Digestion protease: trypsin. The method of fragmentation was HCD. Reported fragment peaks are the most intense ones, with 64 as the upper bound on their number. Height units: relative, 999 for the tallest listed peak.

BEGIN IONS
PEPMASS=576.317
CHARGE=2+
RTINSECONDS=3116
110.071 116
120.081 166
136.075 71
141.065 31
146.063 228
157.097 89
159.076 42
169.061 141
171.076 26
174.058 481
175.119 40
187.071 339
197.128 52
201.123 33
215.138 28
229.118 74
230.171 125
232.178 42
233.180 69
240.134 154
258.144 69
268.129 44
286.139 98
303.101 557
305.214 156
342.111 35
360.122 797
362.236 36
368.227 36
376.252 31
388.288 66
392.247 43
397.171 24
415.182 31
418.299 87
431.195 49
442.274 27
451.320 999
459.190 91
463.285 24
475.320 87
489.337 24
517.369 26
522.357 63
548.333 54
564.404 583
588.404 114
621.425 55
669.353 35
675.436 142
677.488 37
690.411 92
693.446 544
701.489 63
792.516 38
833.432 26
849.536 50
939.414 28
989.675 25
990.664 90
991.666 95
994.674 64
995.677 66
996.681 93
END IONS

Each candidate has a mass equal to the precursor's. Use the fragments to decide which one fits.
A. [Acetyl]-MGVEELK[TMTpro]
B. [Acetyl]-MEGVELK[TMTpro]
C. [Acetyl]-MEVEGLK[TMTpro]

Answer: B
Matching b and y ions: 5 for A, 9 for B and 6 for C.

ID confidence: very high
Ions assigned:
mz,ion
146.06,a1+
157.10,int(GV)
159.08,int(EG-CO)
169.06,int(EG-H2O)
174.06,b1+
187.07,int(EG)
201.12,int(VE-CO)
229.12,int(VE)
268.13,int(EGV-H2O)
286.14,int(EGV)
303.10,b2+
305.21,whole tag
342.11,b3-H2O+
360.12,b3+
415.18,int(EGVE)
431.20,a4+
451.32,y1+
459.19,b4+
564.40,y2+
675.44,y3-H2O+
693.45,y3+
792.52,y4+
849.54,y5+